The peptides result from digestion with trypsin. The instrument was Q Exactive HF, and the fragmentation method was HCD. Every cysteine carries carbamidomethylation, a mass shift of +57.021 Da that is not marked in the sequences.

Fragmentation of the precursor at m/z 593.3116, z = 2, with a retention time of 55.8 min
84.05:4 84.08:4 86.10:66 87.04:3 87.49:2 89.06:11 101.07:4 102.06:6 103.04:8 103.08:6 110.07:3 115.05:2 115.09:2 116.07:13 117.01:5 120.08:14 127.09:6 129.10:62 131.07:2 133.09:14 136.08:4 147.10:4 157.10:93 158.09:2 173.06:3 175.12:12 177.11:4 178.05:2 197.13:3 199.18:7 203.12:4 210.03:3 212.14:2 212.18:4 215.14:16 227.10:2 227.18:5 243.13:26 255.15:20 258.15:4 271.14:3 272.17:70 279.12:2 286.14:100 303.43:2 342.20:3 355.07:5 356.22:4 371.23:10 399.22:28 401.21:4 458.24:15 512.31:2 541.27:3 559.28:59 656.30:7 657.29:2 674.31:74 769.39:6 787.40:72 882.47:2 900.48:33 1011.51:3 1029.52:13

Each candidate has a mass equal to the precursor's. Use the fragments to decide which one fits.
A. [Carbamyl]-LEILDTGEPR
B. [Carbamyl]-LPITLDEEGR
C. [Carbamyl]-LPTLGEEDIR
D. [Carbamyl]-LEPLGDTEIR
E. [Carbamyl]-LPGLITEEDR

Answer: A
Tally of matched b and y ions: 14 for A, 4 for B, 4 for C, 7 for D and 4 for E.

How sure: 0.90
Ion assignments:
ion	m/z
imm E-H2O	84.05
imm L/I	86.10
imm E	102.06
a(1)	129.10
b(1)	157.10
y(1)-NH3	158.09
y(1)	175.12
internal IL-CO	199.18
internal EI-CO	215.14
internal EP	227.10
internal IL	227.18
internal EI	243.13
y(2)-NH3	255.15
a(2)	258.15
y(5)-H2O(2+)	271.14
y(2)	272.17
b(2)	286.14
internal ILD	342.20
internal EIL	356.22
a(3)	371.23
b(3)	399.22
y(3)	401.21
y(4)	458.24
b(4)	512.31
y(5)-H2O	541.27
y(5)	559.28
y(6)-H2O	656.30
y(6)-NH3	657.29
y(6)	674.31
y(7)-H2O	769.39
y(7)	787.40
y(8)-H2O	882.47
y(8)	900.48
b(9)	1011.51
y(9)	1029.52